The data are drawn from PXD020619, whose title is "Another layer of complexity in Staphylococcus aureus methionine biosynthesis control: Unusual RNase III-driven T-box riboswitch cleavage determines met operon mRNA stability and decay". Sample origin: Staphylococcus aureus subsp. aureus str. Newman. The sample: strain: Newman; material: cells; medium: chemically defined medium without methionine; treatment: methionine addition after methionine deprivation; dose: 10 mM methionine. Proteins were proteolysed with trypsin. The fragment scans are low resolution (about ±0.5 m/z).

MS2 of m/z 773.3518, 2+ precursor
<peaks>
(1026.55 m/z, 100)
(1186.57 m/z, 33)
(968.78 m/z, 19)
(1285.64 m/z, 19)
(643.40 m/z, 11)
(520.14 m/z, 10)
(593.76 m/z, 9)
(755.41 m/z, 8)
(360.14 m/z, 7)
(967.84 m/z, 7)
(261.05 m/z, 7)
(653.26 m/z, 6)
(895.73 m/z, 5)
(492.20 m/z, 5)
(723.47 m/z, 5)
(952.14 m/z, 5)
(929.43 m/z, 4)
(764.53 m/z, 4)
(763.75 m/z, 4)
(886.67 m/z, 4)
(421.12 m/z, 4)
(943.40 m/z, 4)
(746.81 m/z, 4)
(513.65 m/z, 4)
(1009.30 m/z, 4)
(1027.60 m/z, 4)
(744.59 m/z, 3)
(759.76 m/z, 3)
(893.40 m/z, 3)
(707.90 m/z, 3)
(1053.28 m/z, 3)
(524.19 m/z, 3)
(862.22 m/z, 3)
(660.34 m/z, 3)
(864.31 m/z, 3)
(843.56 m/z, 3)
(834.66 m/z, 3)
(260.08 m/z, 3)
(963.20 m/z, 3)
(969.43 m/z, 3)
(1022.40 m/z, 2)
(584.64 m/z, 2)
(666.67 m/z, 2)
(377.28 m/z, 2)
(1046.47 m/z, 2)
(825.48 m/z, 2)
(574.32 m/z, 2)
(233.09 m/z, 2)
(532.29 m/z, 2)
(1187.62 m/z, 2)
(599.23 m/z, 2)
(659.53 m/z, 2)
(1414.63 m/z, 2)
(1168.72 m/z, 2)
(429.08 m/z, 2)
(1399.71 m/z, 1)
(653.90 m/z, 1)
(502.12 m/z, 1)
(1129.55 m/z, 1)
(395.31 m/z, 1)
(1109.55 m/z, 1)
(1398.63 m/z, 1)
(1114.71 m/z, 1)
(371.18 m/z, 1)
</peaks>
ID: MEVC[Carbamidomethyl]PYLEETFK [0.99]
Modified residues: carbamidomethylation on C4
Theoretical neutral mass: 1544.6891 Da
Mass error: -0.0 ppm
Explained intensity: 63%
Bond coverage: 7 of 11
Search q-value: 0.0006
Source protein: HTH hxlR-type domain-containing protein (NWMN_2027, A0A0H3K9R2)
Protein positions: 2-13
Marked peaks: 233.09 a2, 261.05 b2, 360.14 b3, 377.28 y3-H2O, 492.20 a4, 502.12 b4-H2O, 513.65 y8++, 520.14 b4, 524.19 y4, 593.76 y9++, 599.23 b5-H2O, 643.40 y10++, 653.26 y5, 707.90 y11++, 893.40 b7, 929.43 y7, 1022.40 b8, 1026.55 y8, 1027.60 y8 isotope, 1186.57 y9, 1187.62 y9 isotope, 1285.64 y10